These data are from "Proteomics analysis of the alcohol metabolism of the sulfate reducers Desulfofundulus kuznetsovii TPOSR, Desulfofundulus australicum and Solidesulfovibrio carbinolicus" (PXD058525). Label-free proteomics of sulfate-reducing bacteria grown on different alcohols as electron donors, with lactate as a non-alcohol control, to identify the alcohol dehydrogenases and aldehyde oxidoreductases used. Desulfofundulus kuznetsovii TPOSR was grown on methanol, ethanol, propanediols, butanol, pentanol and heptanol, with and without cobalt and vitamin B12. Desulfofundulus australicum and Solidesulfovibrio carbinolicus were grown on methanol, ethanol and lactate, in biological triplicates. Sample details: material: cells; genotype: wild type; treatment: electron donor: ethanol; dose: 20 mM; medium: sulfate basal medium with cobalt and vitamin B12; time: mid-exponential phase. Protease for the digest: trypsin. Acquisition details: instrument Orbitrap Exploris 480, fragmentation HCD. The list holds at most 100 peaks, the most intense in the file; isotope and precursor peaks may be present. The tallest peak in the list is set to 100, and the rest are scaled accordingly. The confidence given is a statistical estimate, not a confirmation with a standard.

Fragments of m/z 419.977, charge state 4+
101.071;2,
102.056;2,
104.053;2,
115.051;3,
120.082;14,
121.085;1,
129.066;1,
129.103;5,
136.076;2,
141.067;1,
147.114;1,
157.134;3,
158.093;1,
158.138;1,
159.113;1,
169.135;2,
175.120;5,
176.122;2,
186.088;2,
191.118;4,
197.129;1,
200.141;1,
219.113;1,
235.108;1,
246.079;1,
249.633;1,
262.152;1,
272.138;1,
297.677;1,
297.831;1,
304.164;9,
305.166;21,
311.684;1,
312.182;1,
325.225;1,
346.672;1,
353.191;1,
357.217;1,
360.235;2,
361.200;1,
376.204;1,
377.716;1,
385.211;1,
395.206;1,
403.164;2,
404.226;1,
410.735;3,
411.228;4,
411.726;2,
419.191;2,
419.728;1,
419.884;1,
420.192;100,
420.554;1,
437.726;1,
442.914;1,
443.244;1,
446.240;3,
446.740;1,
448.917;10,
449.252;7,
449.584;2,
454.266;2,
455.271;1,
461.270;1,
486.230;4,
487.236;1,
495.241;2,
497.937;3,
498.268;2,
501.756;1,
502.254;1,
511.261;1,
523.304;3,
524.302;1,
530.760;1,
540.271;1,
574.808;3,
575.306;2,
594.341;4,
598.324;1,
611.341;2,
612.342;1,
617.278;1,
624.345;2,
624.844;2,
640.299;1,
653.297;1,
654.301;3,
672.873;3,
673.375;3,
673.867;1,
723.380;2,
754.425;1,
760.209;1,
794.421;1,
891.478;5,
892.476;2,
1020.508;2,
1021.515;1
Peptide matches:
1) GGAFPVKEPAEAYGRK	confident, 99%
Chemical formula: C76H117N21O22
Matched intensity: 34%
Source protein: Phage repressor protein (C3Y92_11350, A0A4P6HKM5)
Residues: 86-101
Observed mass: 1675.879 Da
Annotated peaks:
120.082 → imm. F
448.917 → y12³⁺
449.252 → y12³⁺ M+1
891.478 → y8
129.103 → y1-H2O
594.341 → y5
523.304 → y4
672.873 → y12²⁺
446.240 → y8²⁺
673.375 → y12²⁺ M+1
574.808 → y10²⁺
497.937 → y13³⁺
115.051 → b2
624.345 → y11²⁺
498.268 → y13³⁺ M+1
1020.508 → y9
723.380 → y6
449.584 → y12³⁺ M+2
186.088 → b3
454.266 → int PVKE
892.476 → y8 M+1
575.306 → y10²⁺ M+1
624.844 → y11²⁺ M+1
136.076 → imm. Y
102.056 → imm. E
360.235 → y3
501.756 → y9-H2O²⁺
297.677 → y5²⁺
437.726 → y8-NH3²⁺
794.421 → y7
511.261 → b6-H2O
446.740 → y8²⁺ M+1
325.225 → int PVK
502.254 → y9-H2O²⁺ M+1
353.191 → y6-H2O²⁺
121.085 → imm. F M+1
455.271 → int PVKE M+1
147.114 → y1
158.093 → a3
524.302 → y4 M+1
357.217 → int VKE
262.152 → y4²⁺
297.831 → y8³⁺
1021.515 → y9 M+1